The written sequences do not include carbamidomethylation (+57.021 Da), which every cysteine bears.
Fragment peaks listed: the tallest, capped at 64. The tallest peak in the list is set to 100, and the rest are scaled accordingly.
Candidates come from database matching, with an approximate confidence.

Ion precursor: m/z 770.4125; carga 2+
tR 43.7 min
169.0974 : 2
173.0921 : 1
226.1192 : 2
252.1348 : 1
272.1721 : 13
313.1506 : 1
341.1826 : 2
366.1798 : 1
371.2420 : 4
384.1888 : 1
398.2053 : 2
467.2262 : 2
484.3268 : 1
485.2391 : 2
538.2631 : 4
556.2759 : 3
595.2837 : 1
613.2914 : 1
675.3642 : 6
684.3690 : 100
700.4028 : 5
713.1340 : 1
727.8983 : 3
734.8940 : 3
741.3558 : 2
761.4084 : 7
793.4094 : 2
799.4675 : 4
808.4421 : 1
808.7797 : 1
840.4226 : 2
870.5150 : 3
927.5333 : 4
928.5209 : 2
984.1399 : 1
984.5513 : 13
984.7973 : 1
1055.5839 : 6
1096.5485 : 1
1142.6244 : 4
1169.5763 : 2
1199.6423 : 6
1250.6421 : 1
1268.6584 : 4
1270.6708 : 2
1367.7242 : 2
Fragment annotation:
169.0974: internal PA
173.0921: b2
226.1192: internal PAG
252.1348: b3-H2O
272.1721: y2
313.1506: internal PAGS
341.1826: b4
371.2420: y3
384.1888: internal PAGSA
398.2053: b5
467.2262: b6-H2O
484.3268: y4
485.2391: b6
538.2631: b7-H2O
556.2759: b7
595.2837: b8-H2O
613.2914: b8
675.3642: y15-H2O++
684.3690: y15++
700.4028: y6
734.8940: y16++
741.3558: b10
761.4084: parent-H2O++
799.4675: y7
840.4226: b11
870.5150: y8
927.5333: y9
984.5513: y10
1055.5839: y11
1142.6244: y12
1169.5763: b14
1199.6423: y13
1250.6421: b15-H2O
1268.6584: b15
1270.6708: y14
1367.7242: y15
Call: ATPAGSAGGAVSELVPR
Chance of being right: 99%
Molecular formula: C65H110N20O23; Bond coverage: 14 of 16; Protein match: Protocadherin alpha-12 (PCDHA12, Q9UN75); Precursor neutral mass: 1538.810 Da; Residues the ladder does not order: S12-E13, P16-R17

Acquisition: Sample from Homo sapiens. Peptides were fragmented with HCD.